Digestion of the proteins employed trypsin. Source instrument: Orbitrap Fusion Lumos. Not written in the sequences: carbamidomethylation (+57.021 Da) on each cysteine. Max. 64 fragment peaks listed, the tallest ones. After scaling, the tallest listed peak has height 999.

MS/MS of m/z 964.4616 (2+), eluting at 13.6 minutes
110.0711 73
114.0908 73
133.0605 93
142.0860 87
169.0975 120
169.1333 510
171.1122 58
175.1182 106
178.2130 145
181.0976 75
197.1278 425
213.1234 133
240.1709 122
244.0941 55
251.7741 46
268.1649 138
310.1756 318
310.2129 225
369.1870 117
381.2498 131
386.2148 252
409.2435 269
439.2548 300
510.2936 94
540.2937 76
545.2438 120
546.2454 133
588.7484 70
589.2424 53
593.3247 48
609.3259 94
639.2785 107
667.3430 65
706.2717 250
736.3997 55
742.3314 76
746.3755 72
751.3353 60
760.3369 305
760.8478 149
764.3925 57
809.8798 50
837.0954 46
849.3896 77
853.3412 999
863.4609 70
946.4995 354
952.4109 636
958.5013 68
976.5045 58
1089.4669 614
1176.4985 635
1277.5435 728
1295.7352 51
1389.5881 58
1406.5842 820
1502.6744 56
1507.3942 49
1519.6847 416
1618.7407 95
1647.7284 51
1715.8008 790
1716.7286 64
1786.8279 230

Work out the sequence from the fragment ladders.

A neutral mass of 1926.909 Da follows from the precursor at m/z 964.4616 with charge 2+.

Starting from water plus a proton (19.018), the y series reads from the C-terminus:
y1 175.1182: +156.1004 = R
y3 386.2148: +211.0966 = a gap consistent with N + P
y4 546.2454: +160.0306 = C(+57.02)
y5 706.2717: +160.0263 = C(+57.02)
y6 853.3412: +147.0695 = F
y7 952.4109: +99.0697 = V
y8 1089.4669: +137.0560 = H
y9 1176.4985: +87.0316 = S
y10 1277.5435: +101.0450 = T
y11 1406.5842: +129.0407 = E
y12 1519.6847: +113.1005 = L/I
y13 1618.7407: +99.0560 = V
y14 1715.8008: +97.0601 = P
y15 1786.8279: +71.0271 = A
From the final y ion to the whole peptide (MH+): 141.09 = V with the terminal +42.01

b ladder as read from the N-terminus, with a proton (1.007) as the base:
b1 142.0860: +141.0787 = V with the terminal +42.01
b2 213.1234: +71.0374 = A
b3 310.1756: +97.0522 = P
b4 409.2435: +99.0679 = V
b(n) 976.5045: +567.2610 = a gap of unknown composition

These singly charged ions give only part of the sequence: (ac)-VAPVLETSHVFCC{211.0966}R. Read L as L or I.

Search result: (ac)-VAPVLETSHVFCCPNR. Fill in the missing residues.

211.0966 Da is PN, whose residues add up to 211.096.
The whole peptide comes to 1926.908 Da, against 1926.909 measured.

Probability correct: 0.99
Assignments:
175.12: y1+
386.21: y3+
546.25: y4+
706.27: y5+
853.34: y6+
952.41: y7+
1089.47: y8+
545.24: y8++
1176.50: y9+
588.75: y9++
1277.54: y10+
639.28: y10++
1406.58: y11+
1519.68: y12+
760.34: y12++
1618.74: y13+
809.88: y13++
1715.80: y14+
1786.83: y15+
142.09: b1+
213.12: b2+
310.18: b3+
409.24: b4+
976.50: b9+
369.19: y3-NH3+
751.34: y12-H2O++
849.39: y14-H2O++
958.50: b9-H2O+
114.09: a1+
381.25: a4+
169.10: int AP
169.13: int PV-CO
197.13: int PV
268.16: int APV
310.21: int PVL
439.25: int PVLE
110.07: Imm-H